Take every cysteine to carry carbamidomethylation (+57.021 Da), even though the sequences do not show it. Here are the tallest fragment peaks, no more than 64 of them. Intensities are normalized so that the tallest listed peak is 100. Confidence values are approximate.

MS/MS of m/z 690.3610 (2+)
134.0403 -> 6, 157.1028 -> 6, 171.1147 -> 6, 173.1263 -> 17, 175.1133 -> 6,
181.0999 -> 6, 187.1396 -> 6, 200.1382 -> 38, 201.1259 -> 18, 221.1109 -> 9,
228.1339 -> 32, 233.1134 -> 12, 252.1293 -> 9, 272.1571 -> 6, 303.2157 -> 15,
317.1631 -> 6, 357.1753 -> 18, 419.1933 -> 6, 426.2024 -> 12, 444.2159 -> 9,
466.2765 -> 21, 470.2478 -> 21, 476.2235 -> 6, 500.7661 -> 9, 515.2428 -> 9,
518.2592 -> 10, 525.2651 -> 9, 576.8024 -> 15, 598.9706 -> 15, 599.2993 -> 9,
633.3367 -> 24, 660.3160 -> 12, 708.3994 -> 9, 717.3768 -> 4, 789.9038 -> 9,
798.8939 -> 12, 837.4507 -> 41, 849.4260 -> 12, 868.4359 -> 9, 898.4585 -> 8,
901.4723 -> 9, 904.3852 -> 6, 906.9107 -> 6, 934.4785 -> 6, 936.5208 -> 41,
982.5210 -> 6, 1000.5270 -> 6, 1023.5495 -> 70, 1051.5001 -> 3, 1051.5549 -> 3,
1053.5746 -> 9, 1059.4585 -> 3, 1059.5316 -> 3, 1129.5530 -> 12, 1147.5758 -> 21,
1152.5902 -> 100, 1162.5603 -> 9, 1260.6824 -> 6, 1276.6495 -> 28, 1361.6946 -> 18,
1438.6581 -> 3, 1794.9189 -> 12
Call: NLESVEELYKR [secure, 99%]
Chemical formula: C60H98N16O21
Precursor error: -1.3 ppm
Share of listed intensity explained: 51%
Cleavages seen: 8 of 10
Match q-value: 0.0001
Annotation:
134.0403 -> 6 n/a, 157.1028 -> 6 n/a, 171.1147 -> 6 n/a, 173.1263 -> 17 n/a, 175.1133 -> 6 n/a,
181.0999 -> 6 n/a, 187.1396 -> 6 n/a, 200.1382 -> 38 a2, 201.1259 -> 18 n/a, 221.1109 -> 9 n/a,
228.1339 -> 32 b2, 233.1134 -> 12 n/a, 252.1293 -> 9 n/a, 272.1571 -> 6 n/a, 303.2157 -> 15 y2,
317.1631 -> 6 n/a, 357.1753 -> 18 b3, 419.1933 -> 6 n/a, 426.2024 -> 12 b4-H2O, 444.2159 -> 9 b4,
466.2765 -> 21 y3, 470.2478 -> 21 n/a, 476.2235 -> 6 n/a, 500.7661 -> 9 n/a, 515.2428 -> 9 n/a,
518.2592 -> 10 n/a, 525.2651 -> 9 b5-H2O, 576.8024 -> 15 y9 2+, 598.9706 -> 15 n/a, 599.2993 -> 9 n/a,
633.3367 -> 24 y10 2+, 660.3160 -> 12 n/a, 708.3994 -> 9 y5, 717.3768 -> 4 n/a, 789.9038 -> 9 n/a,
798.8939 -> 12 n/a, 837.4507 -> 41 y6, 849.4260 -> 12 n/a, 868.4359 -> 9 n/a, 898.4585 -> 8 n/a,
901.4723 -> 9 n/a, 904.3852 -> 6 n/a, 906.9107 -> 6 n/a, 934.4785 -> 6 n/a, 936.5208 -> 41 y7,
982.5210 -> 6 n/a, 1000.5270 -> 6 n/a, 1023.5495 -> 70 y8, 1051.5001 -> 3 n/a, 1051.5549 -> 3 n/a,
1053.5746 -> 9 n/a, 1059.4585 -> 3 n/a, 1059.5316 -> 3 n/a, 1129.5530 -> 12 n/a, 1147.5758 -> 21 n/a,
1152.5902 -> 100 y9, 1162.5603 -> 9 n/a, 1260.6824 -> 6 n/a, 1276.6495 -> 28 n/a, 1361.6946 -> 18 n/a,
1438.6581 -> 3 n/a, 1794.9189 -> 12 n/a

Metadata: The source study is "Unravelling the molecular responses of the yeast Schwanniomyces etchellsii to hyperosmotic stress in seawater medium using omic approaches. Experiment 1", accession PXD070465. Sample details: organism: Schwanniomyces etchellsii; strain: CECT 11406; material: yeast cells. Enzyme used for proteolysis: trypsin. Spectra from TripleTOF 6600+.